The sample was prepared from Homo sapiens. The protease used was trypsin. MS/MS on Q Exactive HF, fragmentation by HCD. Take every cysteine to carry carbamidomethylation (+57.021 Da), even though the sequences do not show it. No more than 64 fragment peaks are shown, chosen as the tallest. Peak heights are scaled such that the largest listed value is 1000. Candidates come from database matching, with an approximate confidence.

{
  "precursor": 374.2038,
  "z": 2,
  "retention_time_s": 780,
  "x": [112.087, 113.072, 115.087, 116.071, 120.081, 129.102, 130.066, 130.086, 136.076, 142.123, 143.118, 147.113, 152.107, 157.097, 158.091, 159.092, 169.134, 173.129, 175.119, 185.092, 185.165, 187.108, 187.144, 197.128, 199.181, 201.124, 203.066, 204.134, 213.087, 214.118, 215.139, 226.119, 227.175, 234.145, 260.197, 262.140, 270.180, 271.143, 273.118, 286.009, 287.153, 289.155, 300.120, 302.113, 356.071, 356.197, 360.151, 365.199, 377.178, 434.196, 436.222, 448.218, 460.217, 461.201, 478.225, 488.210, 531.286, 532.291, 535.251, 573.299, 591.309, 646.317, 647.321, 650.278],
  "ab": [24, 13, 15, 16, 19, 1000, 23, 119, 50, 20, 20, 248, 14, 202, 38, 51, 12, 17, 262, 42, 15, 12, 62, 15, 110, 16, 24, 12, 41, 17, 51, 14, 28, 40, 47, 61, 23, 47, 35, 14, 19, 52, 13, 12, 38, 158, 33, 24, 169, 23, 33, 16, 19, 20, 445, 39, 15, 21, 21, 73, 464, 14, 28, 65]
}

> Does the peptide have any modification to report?
No, none.

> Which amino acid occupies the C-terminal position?
R, arginine.

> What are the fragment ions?
y1 = 175.119, y3 = 377.178, y4 = 478.225, y5 = 591.309, b2 = 157.097, b3 = 270.180, y1-NH3 = 158.091, y2-NH3 = 273.118, y3-NH3 = 360.151, y4-H2O = 460.217, y4-NH3 = 461.201, y5-H2O++ = 287.153, a2 = 129.102, precursor-H2O++ = 365.199, internal LT-CO = 187.144, internal LT-H2O = 197.128, internal SD = 203.066, internal LT = 215.139, imm(R-NH3) = 112.087

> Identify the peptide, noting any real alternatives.
GVLTSDR (85%)